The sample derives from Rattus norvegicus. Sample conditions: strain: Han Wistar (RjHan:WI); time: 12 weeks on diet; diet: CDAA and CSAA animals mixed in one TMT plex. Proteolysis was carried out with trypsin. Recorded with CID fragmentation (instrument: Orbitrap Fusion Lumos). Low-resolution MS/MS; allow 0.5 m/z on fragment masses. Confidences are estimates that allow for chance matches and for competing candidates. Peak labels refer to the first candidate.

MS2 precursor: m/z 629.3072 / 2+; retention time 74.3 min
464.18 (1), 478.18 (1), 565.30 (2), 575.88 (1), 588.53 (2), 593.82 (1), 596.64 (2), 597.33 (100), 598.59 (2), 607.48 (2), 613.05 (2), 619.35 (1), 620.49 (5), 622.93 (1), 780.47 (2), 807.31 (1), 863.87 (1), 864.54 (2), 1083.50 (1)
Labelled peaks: 620.49 -> precursor-H2O++
Peptide: (+229.16)-GFANSTM(+15.99)ER
Certainty: 0.65
Observed mass: 1256.600 Da